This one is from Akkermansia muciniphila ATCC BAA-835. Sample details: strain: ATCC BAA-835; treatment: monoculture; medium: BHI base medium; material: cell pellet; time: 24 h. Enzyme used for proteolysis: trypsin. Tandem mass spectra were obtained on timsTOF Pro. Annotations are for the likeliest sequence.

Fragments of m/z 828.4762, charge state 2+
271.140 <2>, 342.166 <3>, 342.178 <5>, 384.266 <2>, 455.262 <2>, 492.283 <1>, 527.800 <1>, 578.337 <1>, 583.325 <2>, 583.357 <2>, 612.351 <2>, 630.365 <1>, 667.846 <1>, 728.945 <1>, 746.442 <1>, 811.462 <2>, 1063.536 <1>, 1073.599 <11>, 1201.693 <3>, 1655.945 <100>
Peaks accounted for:
m/z 1655.945: p
m/z 1073.599: y11
m/z 342.178: b4
m/z 1201.693: y12
m/z 583.357: b6
m/z 271.140: b3
m/z 455.262: b5
m/z 746.442: y8
Proposed peptide: AQAALKPVMAALGSTVK
Estimated probability: 90%
Mods: none
Molecular formula: C73H130N20O21S
Theoretical neutral mass: 1654.9440 Da
Error: -3.7 ppm
Backbone bonds with an ion: 5 of 16
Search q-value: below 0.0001
From protein: Aspartokinase (Amuc_1965, B2UNR2)
Location: 317-333
Measured neutral mass: 1654.938 Da
Stretches of unproven order: A1-A3, P7-M9, A10-K17